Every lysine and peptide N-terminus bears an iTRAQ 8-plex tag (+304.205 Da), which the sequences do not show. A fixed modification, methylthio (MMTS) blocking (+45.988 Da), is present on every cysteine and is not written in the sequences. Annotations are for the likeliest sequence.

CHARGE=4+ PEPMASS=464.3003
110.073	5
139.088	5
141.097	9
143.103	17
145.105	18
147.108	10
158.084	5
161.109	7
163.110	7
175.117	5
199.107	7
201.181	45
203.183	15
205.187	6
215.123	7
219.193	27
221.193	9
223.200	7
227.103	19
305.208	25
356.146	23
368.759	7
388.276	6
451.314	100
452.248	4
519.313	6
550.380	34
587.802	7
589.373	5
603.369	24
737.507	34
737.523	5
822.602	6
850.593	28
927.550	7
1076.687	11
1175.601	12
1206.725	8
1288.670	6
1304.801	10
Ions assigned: 199.107 = int. PE-CO, 227.103 = int. PE, 356.146 = int. PEE, 451.314 = y1, 550.380 = y2, 603.369 = b5²⁺, 737.507 = b1, 822.602 = a2, 850.593 = b2, 1076.687 = b4, 1304.801 = b6
Top candidate: KLPEEVVK
ID confidence: very strong
PTMs: only the fixed ones
Chemical formula: C64[13C]21H148N19[15N]3O22
Monoisotopic mass: 1853.1754 Da
Precursor error: -1.8 ppm
Backbone bonds with an ion: 6 of 7
Source protein: U5 small nuclear ribonucleoprotein 200 kDa helicase (SNRNP200, O75643)
Organism: Homo sapiens
Observed mass: 1853.172 Da
Stretches of unproven order: P3-E4

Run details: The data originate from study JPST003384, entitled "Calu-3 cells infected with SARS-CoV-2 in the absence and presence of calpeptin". The material is from Homo sapiens. The enzyme used for digestion was trypsin. The experiment used TripleTOF 5600 as its mass spectrometer.